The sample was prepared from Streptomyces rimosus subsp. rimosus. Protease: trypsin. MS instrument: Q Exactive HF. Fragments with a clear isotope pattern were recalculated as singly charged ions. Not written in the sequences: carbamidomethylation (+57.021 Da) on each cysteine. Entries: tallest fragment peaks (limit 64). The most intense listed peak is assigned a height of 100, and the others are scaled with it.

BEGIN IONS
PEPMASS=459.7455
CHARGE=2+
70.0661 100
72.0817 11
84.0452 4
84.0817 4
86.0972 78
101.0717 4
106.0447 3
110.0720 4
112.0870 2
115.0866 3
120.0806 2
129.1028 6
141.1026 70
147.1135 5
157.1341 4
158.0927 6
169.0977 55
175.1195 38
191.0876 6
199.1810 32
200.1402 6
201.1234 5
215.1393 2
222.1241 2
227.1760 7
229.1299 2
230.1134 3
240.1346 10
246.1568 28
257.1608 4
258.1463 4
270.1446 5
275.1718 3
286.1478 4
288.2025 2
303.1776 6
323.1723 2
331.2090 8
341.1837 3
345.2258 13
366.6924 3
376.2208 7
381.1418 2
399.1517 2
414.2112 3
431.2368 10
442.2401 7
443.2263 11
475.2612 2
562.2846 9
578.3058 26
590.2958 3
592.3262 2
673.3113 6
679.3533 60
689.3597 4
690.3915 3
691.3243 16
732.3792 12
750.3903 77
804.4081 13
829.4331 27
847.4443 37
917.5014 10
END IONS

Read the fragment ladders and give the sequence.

The neutral mass calculated from the precursor m/z 459.7455 and charge 2+ is 917.476 Da.

y ions in order from the C-terminus, measured from water plus a proton (19.018):
y1 175.1195: +156.1017 = R
y2 303.1776: +128.0581 = Q
y3 431.2368: +128.0592 = Q
y4 578.3058: +147.0690 = F
y5 679.3533: +101.0475 = T
y6 750.3903: +71.0370 = A
y7 847.4443: +97.0540 = P
Remainder from the last y ion to MH+: 71.04 = A

b ions in order from the N-terminus, measured from a proton (1.007):
b2 169.0977: +168.0904 = possibly A + P
b3 240.1346: +71.0369 = A
b4 341.1837: +101.0491 = T

Matched peptide: APATFQQR. Calculated mass: 917.472 Da.

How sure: very high, 99%
Explained peaks: 175.12: y1 | 303.18: y2 | 431.24: y3 | 578.31: y4 | 679.35: y5 | 750.39: y6 | 847.44: y7 | 169.10: b2 | 240.13: b3 | 341.18: b4 | 158.09: y1-NH3 | 286.15: y2-NH3 | 414.21: y3-NH3 | 732.38: y6-H2O | 366.69: y6-H2O²⁺ | 829.43: y7-H2O | 222.12: b3-H2O | 323.17: b4-H2O | 141.10: a2 | 270.14: PAT internal | 70.07: imm. P | 84.05: imm. Q-NH3 | 101.07: imm. Q | 112.09: imm. R-NH3 | 120.08: imm. F